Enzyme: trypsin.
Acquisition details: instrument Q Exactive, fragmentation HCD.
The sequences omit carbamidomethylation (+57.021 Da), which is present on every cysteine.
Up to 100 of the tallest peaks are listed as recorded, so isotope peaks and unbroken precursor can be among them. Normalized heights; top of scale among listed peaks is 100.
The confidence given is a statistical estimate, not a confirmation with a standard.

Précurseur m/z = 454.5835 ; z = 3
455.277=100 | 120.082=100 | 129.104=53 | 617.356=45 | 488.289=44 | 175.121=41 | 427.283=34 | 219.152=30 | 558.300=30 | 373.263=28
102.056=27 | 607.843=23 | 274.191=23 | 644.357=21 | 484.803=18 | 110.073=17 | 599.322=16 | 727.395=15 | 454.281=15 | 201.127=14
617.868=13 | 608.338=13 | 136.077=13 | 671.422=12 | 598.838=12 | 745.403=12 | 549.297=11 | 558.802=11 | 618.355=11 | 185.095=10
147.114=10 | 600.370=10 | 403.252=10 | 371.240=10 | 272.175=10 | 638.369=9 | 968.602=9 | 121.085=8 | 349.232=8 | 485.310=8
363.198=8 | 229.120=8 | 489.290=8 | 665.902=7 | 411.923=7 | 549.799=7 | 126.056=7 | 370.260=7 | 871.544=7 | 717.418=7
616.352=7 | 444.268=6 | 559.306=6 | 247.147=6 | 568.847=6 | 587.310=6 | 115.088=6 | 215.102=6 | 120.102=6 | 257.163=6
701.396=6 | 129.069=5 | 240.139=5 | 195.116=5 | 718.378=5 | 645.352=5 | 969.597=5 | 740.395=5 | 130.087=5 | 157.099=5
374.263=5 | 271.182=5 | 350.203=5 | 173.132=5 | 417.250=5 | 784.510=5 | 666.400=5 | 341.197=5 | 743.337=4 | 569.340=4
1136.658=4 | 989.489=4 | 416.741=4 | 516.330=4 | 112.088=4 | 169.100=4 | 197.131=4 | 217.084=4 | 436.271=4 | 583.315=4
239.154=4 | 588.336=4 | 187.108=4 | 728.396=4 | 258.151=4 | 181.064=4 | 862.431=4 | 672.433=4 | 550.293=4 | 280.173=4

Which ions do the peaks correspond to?
y_1 +R at 175.121; y_2 +V at 274.191; y_3 +V at 373.263; y_4 +D at 488.289; y_6 +TE at 718.378; y_8 +SG at 862.431; y_10 2+ +RP at 558.300; y_11 2+ +V at 607.843; b_2 +FV at 247.147; b_3 +R at 403.252; b_6 +PSG at 644.357; b_7 +T at 745.403; b_9 +ED at 989.489; y_2-NH3 at 257.163; y_5-H2O at 599.322; y_10-H2O 2+ at 549.297; y_11-H2O 2+ at 598.838; b_7-H2O at 727.395; a_2 at 219.152; a_7 at 717.418; internal RPS at 341.197; immonium E at 102.056; immonium R-NH3 at 112.088; immonium F at 120.082; immonium F 13C at 121.085; y_3 13C at 374.263; y_4 13C at 489.290; y_10-H2O 2+ 13C at 549.799; y_10 2+ 13C at 558.802; y_10 2+ 13C2 at 559.306; b_7-H2O 13C at 728.396

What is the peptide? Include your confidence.
FVRPSGTEDVVR (99%)

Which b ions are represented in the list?
b2, b3, b6, b7 and b9.

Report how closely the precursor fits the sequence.
m/z (calc) = 454.5772; error = +13.8 ppm.